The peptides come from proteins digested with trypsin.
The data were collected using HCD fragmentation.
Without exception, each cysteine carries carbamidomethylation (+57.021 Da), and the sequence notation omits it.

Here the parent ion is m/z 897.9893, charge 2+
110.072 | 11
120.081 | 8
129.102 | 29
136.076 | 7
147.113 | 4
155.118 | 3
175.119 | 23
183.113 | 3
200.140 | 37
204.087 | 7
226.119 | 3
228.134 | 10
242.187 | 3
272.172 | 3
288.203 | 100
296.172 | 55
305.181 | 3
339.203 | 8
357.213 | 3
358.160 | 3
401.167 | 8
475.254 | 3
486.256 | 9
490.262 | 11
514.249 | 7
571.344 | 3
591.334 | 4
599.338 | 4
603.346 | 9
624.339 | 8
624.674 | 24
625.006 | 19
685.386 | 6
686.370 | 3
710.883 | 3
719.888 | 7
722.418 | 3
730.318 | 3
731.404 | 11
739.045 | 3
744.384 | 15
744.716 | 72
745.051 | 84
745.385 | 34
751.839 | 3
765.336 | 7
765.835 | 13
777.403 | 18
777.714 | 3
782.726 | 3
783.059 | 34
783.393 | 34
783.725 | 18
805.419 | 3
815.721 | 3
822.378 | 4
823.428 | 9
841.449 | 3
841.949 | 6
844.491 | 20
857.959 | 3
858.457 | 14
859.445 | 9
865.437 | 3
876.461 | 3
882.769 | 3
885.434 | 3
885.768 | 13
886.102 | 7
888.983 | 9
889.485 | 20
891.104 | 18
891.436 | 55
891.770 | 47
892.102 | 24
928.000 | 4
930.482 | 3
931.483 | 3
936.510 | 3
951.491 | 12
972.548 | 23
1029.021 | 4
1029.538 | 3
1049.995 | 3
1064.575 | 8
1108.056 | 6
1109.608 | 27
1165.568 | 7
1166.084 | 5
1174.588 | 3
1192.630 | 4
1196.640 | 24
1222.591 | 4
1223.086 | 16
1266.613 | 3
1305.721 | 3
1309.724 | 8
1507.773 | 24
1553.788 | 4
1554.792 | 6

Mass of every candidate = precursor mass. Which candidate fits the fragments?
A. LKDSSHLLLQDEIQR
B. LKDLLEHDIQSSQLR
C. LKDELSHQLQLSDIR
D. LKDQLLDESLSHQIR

C, peptide LKDELSHQLQLSDIR. b and y ions matched in the spectrum: 7 for A, 9 for B, 25 for C and 9 for D.

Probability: 0.99
Identified fragments: immonium H at 110.072; y1+ at 175.119; b2+ at 242.187; y2+ at 288.203; b3-H2O+ at 339.203; b3+ at 357.213; int. DEL at 358.160; b4+ at 486.256; y4+ at 490.262; a5+ at 571.344; b5+ at 599.338; y5+ at 603.346; b6+ at 686.370; y12-H2O++ at 710.883; y12++ at 719.888; y6+ at 731.404; b13-H2O++ at 745.385; y13++ at 777.403; b7-H2O+ at 805.419; b7+ at 823.428; y14++ at 841.449; y7+ at 844.491; precursor-H2O++ at 888.983; precursor-NH3++ at 889.485; b8+ at 951.491; y8+ at 972.548; b9+ at 1064.575; y9+ at 1109.608; b10+ at 1192.630; y10+ at 1196.640; b11+ at 1305.721; y11+ at 1309.724; b13+ at 1507.773; y13+ at 1553.788; y13+ iso1 at 1554.792